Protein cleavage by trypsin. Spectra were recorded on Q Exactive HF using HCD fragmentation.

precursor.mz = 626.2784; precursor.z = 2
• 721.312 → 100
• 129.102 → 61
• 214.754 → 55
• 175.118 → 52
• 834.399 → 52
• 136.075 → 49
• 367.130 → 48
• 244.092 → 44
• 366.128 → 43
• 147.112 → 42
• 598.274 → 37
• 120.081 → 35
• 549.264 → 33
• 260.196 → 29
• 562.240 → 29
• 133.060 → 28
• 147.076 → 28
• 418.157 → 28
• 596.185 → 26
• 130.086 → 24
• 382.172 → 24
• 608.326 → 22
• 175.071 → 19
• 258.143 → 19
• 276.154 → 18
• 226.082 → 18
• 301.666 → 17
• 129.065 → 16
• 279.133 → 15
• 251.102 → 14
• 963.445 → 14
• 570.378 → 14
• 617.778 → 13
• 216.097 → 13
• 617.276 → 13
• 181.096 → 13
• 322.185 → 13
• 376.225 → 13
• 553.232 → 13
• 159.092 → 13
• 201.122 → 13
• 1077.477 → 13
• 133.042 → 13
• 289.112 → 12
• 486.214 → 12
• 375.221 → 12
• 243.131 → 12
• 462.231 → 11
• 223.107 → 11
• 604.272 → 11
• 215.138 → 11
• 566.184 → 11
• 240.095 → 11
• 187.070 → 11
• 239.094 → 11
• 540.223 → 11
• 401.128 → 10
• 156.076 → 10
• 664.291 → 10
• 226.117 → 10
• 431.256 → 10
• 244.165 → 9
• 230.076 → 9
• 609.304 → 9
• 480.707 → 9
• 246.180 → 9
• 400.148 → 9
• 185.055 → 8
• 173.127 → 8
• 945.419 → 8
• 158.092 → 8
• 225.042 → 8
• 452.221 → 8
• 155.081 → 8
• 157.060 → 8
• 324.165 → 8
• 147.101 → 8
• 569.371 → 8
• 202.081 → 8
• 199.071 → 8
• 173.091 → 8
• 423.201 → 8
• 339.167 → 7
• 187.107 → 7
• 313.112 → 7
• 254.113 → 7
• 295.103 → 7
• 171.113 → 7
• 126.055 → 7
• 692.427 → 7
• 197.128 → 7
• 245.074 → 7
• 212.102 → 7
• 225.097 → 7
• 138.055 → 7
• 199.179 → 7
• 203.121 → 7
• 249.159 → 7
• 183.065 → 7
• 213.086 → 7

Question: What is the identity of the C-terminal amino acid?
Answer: Lysine, written K.

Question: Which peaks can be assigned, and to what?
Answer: {"y1+ +K": 147.112, "y2+ +E": 276.154, "y3+ +W": 462.231, "y4+ +S": 549.264, "y5+ +D": 664.291, "y6+ +G": 721.312, "y7+ +L": 834.399, "y8+ +E": 963.445, "y9+ +N": 1077.477, "b2+ +SS": 175.071, "b3+ +N": 289.112, "b4+ +E": 418.157, "y1-H2O+": 129.102, "y1-NH3+": 130.086, "y2-H2O+": 258.143, "y8-H2O+": 945.419, "b2-H2O+": 157.060, "b4-H2O+": 400.148, "b4-NH3+": 401.128, "a2+": 147.076, "p-H2O++": 617.276, "immonium W": 159.092, "p-H2O++ 13C": 617.778}

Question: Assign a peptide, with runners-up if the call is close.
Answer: SSNELGDSWEK 99%

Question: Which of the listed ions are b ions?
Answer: b2, b3 and b4.